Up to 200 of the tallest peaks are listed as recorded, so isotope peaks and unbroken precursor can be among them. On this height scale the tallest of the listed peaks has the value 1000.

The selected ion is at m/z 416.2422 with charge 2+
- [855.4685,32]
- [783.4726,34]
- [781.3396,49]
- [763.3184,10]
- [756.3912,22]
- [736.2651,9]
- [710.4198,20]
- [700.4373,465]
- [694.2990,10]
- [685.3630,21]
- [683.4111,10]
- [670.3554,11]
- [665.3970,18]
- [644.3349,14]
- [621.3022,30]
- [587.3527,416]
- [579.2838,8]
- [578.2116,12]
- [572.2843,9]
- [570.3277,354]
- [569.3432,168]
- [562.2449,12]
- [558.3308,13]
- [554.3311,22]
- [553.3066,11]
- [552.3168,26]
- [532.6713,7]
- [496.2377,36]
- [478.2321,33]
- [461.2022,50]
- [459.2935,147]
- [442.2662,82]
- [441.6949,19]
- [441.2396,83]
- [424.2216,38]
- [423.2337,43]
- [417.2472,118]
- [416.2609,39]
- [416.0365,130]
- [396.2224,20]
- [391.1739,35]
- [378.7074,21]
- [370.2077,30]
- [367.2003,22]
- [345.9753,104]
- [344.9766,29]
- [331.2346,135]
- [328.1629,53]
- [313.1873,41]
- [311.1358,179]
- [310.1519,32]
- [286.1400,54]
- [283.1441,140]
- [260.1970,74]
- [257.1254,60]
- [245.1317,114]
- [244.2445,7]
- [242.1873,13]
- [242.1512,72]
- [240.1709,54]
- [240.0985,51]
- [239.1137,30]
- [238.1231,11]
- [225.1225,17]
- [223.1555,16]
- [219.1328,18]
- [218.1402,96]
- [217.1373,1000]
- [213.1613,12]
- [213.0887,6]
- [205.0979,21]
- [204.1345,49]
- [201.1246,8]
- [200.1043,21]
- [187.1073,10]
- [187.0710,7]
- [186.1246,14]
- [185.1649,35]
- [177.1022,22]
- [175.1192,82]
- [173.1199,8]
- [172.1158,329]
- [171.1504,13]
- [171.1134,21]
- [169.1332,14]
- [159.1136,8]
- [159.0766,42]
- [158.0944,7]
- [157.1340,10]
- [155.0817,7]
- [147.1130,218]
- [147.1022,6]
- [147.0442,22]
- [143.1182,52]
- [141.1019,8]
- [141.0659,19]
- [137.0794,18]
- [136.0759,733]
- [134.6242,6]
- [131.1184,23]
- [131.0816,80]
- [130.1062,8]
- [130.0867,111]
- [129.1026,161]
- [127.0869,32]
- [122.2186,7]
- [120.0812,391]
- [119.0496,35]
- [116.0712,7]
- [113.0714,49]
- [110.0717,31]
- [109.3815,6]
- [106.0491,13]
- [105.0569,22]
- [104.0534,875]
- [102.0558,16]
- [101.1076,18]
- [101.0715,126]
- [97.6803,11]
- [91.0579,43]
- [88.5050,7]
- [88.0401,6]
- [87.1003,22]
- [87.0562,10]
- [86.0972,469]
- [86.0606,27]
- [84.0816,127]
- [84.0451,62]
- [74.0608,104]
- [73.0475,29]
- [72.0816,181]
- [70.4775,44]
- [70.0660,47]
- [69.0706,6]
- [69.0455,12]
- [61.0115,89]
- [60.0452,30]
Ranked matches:
1. MLQQALK - 99%
Modifications: none
Monoisotopic mass: 830.4684 Da
Error: +1.7 ppm
Bond coverage: 6 of 6
Observed mass: 830.470 Da
Stretches of unproven order: none
Ion assignments:
y1: 147.1130
y2: 260.1970
y3: 331.2346
y4: 459.2935
y5: 587.3527
y6: 700.4373
b2: 245.1317
b5: 572.2843
y1-H2O: 129.1026
y1-NH3: 130.0867
y2-H2O: 242.1873
y4-NH3: 442.2662
y5-NH3: 570.3277
y6-NH3: 683.4111
a2: 217.1373
int. QA: 200.1043
int. LQ: 242.1512
int. QQ: 257.1254
int. QAL: 313.1873
int. QQA: 328.1629
int. LQQ: 370.2077
immonium Q-NH3: 84.0451
immonium K-NH3: 84.0816
immonium L/I: 86.0972
immonium Q: 101.0715
immonium K: 101.1076
immonium M: 104.0534
immonium L/I isotope: 87.1003
immonium M isotope: 105.0569
y1-H2O isotope: 130.1062
a2 isotope: 218.1402

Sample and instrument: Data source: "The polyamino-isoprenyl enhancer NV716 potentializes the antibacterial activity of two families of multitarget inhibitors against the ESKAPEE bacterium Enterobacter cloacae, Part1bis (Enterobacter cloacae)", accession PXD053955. Taxon: Enterobacter cloacae. Experimental condition: strain: ATCC 23355; material: cell lysate; extract: streptavidin enrichment of click-labelled proteins. Proteins were proteolysed with trypsin. Source instrument: Q Exactive Plus. Multiply charged fragments may be listed at their singly charged m/z, since the data were charge-deconvoluted.